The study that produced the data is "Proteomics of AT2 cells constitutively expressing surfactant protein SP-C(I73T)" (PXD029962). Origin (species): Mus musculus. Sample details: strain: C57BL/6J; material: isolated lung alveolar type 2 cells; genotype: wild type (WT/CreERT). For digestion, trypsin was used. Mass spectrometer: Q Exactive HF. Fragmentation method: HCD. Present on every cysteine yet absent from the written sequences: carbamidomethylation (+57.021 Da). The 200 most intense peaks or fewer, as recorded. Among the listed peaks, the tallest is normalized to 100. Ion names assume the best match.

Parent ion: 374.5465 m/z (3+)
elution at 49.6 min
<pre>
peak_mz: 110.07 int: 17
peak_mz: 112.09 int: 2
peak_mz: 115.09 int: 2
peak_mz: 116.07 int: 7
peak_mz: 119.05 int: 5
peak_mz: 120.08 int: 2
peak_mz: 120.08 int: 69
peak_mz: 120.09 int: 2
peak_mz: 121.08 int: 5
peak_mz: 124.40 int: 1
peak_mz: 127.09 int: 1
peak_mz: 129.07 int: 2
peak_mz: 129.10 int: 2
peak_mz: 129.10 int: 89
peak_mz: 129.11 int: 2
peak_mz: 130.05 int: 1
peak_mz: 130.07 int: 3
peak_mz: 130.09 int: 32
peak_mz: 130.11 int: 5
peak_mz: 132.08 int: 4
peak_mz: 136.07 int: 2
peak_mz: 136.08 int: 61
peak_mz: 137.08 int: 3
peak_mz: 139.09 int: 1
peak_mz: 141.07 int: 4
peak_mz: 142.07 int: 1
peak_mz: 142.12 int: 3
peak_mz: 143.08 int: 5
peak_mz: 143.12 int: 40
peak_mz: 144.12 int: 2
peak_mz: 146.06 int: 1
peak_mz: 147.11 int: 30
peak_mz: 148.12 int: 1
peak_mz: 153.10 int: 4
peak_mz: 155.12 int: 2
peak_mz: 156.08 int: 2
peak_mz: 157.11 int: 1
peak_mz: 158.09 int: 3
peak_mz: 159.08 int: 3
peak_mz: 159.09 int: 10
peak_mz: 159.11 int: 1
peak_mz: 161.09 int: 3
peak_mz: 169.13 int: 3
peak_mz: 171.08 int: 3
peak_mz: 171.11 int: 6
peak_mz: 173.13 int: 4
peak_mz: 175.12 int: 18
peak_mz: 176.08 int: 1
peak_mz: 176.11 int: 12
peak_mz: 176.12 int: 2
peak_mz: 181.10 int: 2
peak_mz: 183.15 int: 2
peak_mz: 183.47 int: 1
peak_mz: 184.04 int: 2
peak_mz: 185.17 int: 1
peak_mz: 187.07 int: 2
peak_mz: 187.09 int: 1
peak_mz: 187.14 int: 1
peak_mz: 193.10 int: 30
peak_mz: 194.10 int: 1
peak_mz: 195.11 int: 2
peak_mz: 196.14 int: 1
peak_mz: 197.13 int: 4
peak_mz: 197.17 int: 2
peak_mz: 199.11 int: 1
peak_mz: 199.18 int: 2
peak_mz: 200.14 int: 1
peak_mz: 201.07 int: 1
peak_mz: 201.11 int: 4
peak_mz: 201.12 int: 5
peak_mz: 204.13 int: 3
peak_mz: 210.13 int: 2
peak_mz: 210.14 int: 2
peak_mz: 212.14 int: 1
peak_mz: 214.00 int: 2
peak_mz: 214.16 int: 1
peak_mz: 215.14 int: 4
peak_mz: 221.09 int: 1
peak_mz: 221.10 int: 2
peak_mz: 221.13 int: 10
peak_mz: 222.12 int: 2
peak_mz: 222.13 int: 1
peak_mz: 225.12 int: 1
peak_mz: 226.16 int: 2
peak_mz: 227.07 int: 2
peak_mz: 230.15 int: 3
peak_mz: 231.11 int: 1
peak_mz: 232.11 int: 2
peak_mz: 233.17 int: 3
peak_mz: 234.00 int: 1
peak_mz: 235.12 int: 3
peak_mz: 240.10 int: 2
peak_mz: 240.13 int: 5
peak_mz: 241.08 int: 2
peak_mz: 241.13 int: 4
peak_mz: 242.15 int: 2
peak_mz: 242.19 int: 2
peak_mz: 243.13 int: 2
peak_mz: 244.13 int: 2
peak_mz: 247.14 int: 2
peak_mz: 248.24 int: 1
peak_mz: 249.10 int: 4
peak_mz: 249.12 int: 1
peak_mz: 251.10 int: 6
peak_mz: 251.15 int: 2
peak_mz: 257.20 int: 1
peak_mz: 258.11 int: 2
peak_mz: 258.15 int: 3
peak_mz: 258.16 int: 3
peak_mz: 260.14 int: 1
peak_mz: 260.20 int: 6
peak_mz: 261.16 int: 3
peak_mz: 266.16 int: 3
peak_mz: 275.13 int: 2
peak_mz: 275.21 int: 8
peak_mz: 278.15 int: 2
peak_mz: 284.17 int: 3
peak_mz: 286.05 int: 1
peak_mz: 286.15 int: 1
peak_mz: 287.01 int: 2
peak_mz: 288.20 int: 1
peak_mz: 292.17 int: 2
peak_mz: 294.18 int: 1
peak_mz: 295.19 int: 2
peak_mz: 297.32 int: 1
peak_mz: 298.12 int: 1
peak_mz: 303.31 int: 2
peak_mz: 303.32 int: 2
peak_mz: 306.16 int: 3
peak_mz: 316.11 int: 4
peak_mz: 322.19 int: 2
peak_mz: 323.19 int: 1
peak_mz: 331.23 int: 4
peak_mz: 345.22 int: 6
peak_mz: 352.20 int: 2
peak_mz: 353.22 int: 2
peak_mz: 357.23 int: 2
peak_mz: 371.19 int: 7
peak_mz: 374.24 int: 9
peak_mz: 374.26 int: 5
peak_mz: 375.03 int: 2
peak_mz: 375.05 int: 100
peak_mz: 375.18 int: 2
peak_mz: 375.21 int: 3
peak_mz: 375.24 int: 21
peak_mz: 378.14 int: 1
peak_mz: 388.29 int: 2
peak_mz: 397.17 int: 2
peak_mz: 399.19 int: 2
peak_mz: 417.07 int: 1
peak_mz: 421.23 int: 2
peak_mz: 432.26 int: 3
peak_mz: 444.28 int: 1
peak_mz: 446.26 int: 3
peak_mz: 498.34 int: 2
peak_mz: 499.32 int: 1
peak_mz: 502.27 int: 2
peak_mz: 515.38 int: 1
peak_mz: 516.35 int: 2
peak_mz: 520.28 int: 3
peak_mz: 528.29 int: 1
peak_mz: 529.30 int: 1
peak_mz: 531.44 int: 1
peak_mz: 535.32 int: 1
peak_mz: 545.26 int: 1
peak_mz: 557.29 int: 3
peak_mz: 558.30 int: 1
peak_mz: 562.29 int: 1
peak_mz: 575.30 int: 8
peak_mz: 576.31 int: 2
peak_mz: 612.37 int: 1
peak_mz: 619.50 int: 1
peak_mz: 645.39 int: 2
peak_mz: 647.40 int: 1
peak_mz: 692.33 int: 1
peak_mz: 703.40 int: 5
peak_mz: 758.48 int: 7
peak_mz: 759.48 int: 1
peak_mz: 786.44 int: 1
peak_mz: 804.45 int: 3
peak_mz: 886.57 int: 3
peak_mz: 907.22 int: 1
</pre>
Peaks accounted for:
147.11  y1 +K
260.20  y2 +L
331.23  y3 +A
446.26  y4 +D
575.30  y5 +E
703.40  y6 +K
352.20  y6 2+
804.45  y7 +T
171.11  b2 +GI
129.10  y1-H2O
130.09  y1-NH3
242.19  y2-H2O
557.29  y5-H2O
786.44  y7-H2O
153.10  b2-H2O
143.12  a2
316.11  internal-EDA
120.08  imm. F
121.08  imm. F M+1
144.12  a2 M+1
148.12  y1 M+1
558.30  y5-H2O M+1
576.31  y5 M+1
Rank 1: GIFTKEDALK, 0.99
PTMs: none | Intensity explained: 34% | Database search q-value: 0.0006 | Source protein: Pyruvate dehydrogenase protein X component, mitochondrial (Pdhx, Q8BKZ9) | Residues: 209-218 | Order taken from the database: G1-I2
Further peaks fit a co-eluting peptide: IGYDYKLEQIKK [z=4] - y2 275.21, y3 388.29, y4 516.35, y5 645.39, y6 758.48, y7 886.57